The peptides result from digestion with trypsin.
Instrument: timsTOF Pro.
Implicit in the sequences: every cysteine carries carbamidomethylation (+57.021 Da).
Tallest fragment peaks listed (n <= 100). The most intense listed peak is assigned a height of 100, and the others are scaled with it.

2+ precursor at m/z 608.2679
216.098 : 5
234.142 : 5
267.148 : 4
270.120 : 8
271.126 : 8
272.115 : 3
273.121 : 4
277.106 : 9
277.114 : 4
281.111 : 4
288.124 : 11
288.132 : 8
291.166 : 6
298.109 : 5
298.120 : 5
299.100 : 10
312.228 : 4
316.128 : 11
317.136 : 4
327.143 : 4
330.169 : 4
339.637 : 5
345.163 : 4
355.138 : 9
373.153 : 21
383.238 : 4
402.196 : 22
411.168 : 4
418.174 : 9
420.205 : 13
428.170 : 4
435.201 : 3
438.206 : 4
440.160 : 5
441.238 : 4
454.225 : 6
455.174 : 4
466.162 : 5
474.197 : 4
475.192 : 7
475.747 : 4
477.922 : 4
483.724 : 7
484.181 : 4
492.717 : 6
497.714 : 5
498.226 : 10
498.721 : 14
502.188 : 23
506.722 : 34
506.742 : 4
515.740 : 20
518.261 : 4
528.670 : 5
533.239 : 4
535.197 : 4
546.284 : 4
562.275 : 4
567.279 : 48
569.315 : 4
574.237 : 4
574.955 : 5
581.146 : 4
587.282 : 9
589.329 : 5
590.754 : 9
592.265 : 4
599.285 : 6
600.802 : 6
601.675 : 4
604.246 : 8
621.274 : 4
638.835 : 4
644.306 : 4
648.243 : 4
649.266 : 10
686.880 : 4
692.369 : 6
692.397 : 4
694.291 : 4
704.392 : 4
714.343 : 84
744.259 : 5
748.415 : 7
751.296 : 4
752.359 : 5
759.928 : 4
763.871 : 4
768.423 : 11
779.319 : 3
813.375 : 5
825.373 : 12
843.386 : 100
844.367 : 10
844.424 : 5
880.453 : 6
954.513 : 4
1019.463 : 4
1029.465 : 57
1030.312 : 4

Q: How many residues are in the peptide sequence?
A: The peptide has 10 residues.

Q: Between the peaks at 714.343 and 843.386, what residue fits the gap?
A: Difference 129.043, in line with glutamate (E) (residue mass 129.043).

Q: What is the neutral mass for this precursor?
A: (m/z − 1.00728) × 2 = 1214.521 Da.

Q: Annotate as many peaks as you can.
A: 234.142 -> y2 +SK | 291.166 -> y3 +G | 420.205 -> y4 +E | 567.279 -> y5 +F | 714.343 -> y6 +F | 843.386 -> y7 +E | 1029.465 -> y8 +W | 373.153 -> b3 +GEW | 502.188 -> b4 +E | 649.266 -> b5 +F | 402.196 -> y4-H2O | 825.373 -> y7-H2O | 506.722 -> y8-NH3^2+ | 355.138 -> b3-H2O | 484.181 -> b4-H2O | 474.197 -> a4 | 288.132 -> EW-CO internal | 298.120 -> EW-H2O internal | 316.128 -> EW internal

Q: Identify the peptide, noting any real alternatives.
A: GEWEFFEGSK
Match probability: 99%
Alternative assignments: none found

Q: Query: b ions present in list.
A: b3, b4 and b5.

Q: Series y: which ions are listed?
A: y2, y3, y4, y5, y6, y7 and y8.

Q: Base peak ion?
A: m/z 843.386 corresponds to y7, i.e. the last 7 residues (EFFEGSK), charge 1+.

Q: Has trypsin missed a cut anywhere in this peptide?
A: Zero missed sites.